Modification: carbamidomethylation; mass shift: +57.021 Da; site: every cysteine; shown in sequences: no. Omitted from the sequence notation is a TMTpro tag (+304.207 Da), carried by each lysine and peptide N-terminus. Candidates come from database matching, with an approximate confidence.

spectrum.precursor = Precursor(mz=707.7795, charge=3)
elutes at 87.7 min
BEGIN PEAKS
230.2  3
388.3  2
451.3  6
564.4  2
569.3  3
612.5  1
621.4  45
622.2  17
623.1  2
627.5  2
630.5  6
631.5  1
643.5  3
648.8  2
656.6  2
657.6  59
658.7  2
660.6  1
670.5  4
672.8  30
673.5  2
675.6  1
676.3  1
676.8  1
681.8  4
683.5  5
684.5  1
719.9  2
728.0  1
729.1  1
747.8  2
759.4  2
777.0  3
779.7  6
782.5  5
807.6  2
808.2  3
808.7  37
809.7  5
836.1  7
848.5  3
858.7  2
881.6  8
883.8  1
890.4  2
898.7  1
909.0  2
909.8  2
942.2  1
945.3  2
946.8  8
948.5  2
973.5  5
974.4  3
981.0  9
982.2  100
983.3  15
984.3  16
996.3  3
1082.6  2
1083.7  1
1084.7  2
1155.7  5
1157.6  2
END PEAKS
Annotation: y1 at 451.3 | y2 at 564.4 | y4 at 808.7 | y5 2+ at 621.4 | y6 2+ at 670.5 | y8 2+ at 777.0 | b2 at 569.3 | b3 at 683.5 | b4 at 782.5 | b5 at 881.6 | b6 2+ at 657.6 | b8 2+ at 779.7 | b9 2+ at 836.1 | b3 isotope at 684.5 | y4 isotope at 809.7
Leading candidate: TYNVVKPFLK
How sure: confident
Elemental formula: C83[13C]21H168N16[15N]6O23 | Explained intensity: 41% | Organism: Mus musculus

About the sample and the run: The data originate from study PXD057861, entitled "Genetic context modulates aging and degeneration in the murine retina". Organism: Mus musculus. Sample details: material: retina; mixed conditions: nine mouse strains at 4, 12 and 18 months, both sexes, plus pooled carrier channel. The peptides come from proteins digested with trypsin. The spectra come from Orbitrap Eclipse, and fragmentation was by CID. Low-resolution MS/MS; allow 0.5 m/z on fragment masses.